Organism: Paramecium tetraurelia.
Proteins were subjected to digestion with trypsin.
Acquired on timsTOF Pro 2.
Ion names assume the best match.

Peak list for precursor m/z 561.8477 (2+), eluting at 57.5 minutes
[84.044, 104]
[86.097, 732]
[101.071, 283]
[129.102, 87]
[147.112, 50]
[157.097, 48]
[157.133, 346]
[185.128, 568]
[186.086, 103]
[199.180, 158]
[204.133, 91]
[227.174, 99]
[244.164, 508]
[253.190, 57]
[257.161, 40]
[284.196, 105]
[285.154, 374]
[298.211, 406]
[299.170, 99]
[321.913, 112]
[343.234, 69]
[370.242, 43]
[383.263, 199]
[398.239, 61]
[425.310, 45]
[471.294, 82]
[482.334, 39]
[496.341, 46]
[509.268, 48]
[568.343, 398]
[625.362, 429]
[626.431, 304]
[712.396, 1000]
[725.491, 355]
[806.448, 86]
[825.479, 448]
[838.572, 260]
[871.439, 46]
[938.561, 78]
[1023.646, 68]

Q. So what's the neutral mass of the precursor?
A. 1121.681 Da, where the mass equals 2 times (m/z − 1.00728).

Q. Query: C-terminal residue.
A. K = lysine.

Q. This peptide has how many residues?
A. 12 residues long.

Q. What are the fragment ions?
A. 147.112 y1 +K, 204.133 y2 +G, 471.294 y5 +PGI, 568.343 y6 +P, 625.362 y7 +G, 712.396 y8 +S, 825.479 y9 +L, 938.561 y10 +L, 185.128 b2 +AL, 298.211 b3 +L, 129.102 y1-H2O, 157.133 a2, 199.180 internal LL-CO, 227.174 internal LL, 86.097 immonium L/I

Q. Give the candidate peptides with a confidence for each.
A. ALLLSGPPGIGK
Conf.: 99%
Further peaks fit a co-eluting peptide: VGQLVAVIVPK/2 at m/z 561.87, with 157.097 b2, 244.164 y2, 285.154 b3, 343.234 y3, 398.239 b4, 725.491 y7, 838.572 y8, 1023.646 y10